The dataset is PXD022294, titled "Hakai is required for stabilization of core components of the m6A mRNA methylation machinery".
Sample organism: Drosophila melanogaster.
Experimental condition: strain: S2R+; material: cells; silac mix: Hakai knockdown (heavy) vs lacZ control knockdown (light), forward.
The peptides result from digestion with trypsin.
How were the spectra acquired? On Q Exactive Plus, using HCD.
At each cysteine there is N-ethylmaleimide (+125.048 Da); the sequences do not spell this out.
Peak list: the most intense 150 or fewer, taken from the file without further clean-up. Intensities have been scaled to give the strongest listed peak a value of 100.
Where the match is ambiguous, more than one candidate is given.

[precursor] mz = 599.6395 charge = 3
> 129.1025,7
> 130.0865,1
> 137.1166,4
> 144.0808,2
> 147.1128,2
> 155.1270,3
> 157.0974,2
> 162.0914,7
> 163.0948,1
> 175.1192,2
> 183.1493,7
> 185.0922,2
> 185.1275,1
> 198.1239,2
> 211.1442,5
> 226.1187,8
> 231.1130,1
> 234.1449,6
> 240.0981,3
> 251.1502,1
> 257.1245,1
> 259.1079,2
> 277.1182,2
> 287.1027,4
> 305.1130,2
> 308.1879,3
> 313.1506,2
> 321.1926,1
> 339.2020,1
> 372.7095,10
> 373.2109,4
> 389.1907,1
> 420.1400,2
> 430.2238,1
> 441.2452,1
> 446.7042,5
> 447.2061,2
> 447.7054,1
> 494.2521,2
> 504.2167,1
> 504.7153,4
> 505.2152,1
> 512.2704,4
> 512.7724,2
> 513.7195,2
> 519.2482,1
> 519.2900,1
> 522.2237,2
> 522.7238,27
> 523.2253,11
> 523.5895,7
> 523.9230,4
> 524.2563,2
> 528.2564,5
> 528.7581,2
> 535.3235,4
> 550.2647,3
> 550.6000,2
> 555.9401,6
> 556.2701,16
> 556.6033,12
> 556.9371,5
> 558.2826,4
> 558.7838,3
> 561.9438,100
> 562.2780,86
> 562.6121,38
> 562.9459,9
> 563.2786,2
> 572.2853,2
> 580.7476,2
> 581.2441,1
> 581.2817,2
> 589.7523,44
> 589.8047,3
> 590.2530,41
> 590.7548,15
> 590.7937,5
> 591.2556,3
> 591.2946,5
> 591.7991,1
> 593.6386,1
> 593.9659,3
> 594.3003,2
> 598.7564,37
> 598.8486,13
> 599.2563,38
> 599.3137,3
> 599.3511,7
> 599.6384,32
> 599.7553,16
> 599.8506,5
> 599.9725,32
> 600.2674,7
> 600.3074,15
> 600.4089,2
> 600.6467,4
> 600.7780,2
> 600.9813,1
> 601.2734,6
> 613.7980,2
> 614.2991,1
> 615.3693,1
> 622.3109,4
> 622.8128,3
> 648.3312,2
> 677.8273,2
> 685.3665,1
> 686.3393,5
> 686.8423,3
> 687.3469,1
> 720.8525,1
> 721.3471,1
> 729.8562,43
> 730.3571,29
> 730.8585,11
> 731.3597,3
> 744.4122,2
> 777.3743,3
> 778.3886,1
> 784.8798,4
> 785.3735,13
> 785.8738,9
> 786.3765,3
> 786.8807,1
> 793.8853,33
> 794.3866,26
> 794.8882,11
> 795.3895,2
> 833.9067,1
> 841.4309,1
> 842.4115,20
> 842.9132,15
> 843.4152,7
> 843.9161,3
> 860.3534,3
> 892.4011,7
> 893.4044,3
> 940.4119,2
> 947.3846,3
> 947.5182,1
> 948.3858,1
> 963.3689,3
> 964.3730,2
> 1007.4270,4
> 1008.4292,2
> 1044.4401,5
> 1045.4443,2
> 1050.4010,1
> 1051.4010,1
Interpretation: LPQSQQQQDEGLNRR
Certainty: almost certain
Next best: none in contention
Mods: none; Calculated monoisotopic mass: 1795.8925 Da; Backbone bonds with an ion: 11 of 14; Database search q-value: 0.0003; From protein: Ubiquitin carboxyl-terminal hydrolase 30 homolog (Usp30, Q9W462); Organism: Drosophila melanogaster; Order not shown by the fragments: G11-R14
Labelled peaks: 175.1192 y1; 183.1493 a2; 211.1442 b2; 308.1879 y5 2+; 313.1506 int. PQS; 321.1926 b3-H2O; 339.2020 b3; 372.7095 y6 2+; 373.2109 y6 2+ isotope; 430.2238 y7 2+; 494.2521 y8 2+; 558.2826 y9 2+; 558.7838 y9 2+ isotope; 561.9438 y14 3+; 562.2780 y14 3+ isotope; 562.6121 y14 3+ 2nd isotope; 562.9459 y14 3+ 3rd isotope; 593.6386 precursor-H2O 3+; 593.9659 precursor-NH3 3+; 594.3003 precursor-NH3 3+ isotope; 599.6384 precursor 3+; 599.9725 precursor 3+ isotope; 600.3074 precursor 3+ 2nd isotope; 600.6467 precursor 3+ 3rd isotope; 613.7980 y10-NH3 2+; 614.2991 y10-NH3 2+ isotope; 615.3693 y5; 622.3109 y10 2+; 622.8128 y10 2+ isotope; 677.8273 y11-NH3 2+; 686.3393 y11 2+; 686.8423 y11 2+ isotope; 687.3469 y11 2+ 2nd isotope; 720.8525 y12-H2O 2+; 721.3471 y12-NH3 2+; 729.8562 y12 2+; 730.3571 y12 2+ isotope; 730.8585 y12 2+ 2nd isotope; 731.3597 y12 2+ 3rd isotope; 744.4122 y6; 784.8798 y13-H2O 2+; 785.3735 y13-NH3 2+; 785.8738 y13-NH3 2+ isotope; 786.3765 y13-NH3 2+ 2nd isotope; 786.8807 y13-NH3 2+ 3rd isotope; 793.8853 y13 2+; 794.3866 y13 2+ isotope; 794.8882 y13 2+ 2nd isotope; 795.3895 y13 2+ 3rd isotope; 833.9067 y14-NH3 2+; 841.4309 y7-H2O; 842.4115 y14 2+; 842.9132 y14 2+ isotope; 843.4152 y14 2+ 2nd isotope; 843.9161 y14 2+ 3rd isotope